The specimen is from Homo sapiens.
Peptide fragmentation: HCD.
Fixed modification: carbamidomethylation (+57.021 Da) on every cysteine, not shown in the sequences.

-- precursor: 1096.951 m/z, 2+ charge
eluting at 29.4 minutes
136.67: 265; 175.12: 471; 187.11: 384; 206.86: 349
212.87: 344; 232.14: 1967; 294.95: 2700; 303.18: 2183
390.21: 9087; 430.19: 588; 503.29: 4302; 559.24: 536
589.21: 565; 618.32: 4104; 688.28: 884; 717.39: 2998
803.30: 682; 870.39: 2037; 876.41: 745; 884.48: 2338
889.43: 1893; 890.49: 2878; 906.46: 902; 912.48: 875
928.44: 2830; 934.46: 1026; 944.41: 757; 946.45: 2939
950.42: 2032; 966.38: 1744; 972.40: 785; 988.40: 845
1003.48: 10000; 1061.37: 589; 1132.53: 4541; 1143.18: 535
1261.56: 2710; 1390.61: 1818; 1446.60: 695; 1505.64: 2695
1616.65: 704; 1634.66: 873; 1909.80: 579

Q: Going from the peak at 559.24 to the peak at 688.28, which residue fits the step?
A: The interval measures 129.04 and matches glutamate (E), residue mass 129.04.

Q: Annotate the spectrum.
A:
y1 +R	175.12
y2 +G	232.14
y3 +A	303.18
y4 +S	390.21
y5 +I	503.29
y6 +D	618.32
y7 +V	717.39
y9 +GD	889.43
y10 +G	946.45
y11 +G	1003.48
y12 +E	1132.53
y13 +E	1261.56
y14 +E	1390.61
y15 +D	1505.64
y16 +E	1634.66
b2 +VS	187.11
b4 +DQ	430.19
b5 +E	559.24
b6 +E	688.28
b7 +D	803.30
b9 +EE	1061.37
y10-H2O	928.44
y16-H2O	1616.65

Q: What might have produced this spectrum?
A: VSDQEEDEEEGGGDVDISAGR
Match probability: 0.90

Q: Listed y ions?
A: y1, y2, y3, y4, y5, y6, y7, y9, y10, y11, y12, y13, y14, y15 and y16.